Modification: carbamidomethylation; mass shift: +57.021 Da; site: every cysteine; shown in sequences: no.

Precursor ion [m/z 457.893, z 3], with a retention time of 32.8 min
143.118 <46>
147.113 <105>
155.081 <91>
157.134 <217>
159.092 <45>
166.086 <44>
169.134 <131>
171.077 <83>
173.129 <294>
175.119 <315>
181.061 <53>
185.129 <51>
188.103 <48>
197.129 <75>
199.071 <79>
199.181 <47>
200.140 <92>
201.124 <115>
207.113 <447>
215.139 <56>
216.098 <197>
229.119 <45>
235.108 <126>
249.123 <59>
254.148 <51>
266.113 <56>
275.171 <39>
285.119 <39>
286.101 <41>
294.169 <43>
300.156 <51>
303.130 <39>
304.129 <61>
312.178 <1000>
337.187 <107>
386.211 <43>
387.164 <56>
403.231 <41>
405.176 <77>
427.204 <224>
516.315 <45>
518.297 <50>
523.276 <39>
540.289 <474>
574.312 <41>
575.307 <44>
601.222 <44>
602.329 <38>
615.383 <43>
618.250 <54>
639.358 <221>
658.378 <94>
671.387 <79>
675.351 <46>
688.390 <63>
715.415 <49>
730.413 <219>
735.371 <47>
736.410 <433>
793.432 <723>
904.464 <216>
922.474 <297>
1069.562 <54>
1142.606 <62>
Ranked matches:
#1 TNSFEGPVLDHR (0.99)
Modified residues: none; Chemical formula: C59H90N18O20; Share of listed intensity explained: 67%; From protein: Complement component C8 beta chain (C8B, P07358); Protein positions: 183-194; Observed mass: 1370.657 Da; Termini: one end was not made by the enzyme; Order not shown by the fragments: T1-N2
Labelled peaks: 312.178 is y2, 793.432 is y7, 540.289 is y4, 207.113 is internal-SF-CO, 736.410 is y6, 175.119 is y1, 922.474 is y8, 427.204 is y3, 639.358 is y5, 904.464 is y8-H2O, 216.098 is b2, 169.134 is internal-PV-CO, 235.108 is internal-SF, 201.124 is internal-LD-CO, 155.081 is internal-GP, 199.071 is b2-NH3, 197.129 is internal-PV, 618.250 is b6-H2O, 254.148 is internal-GPV, 188.103 is a2, 229.119 is internal-LD, 294.169 is y2-H2O, 286.101 is b3-NH3, 285.119 is b3-H2O, 303.130 is b3

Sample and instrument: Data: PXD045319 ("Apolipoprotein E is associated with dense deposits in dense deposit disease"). The sample is from Homo sapiens. Conditions of this sample: material: laser-microdissected glomeruli (FFPE kidney biopsy); clinical group: dense deposit disease. The sample was digested using trypsin.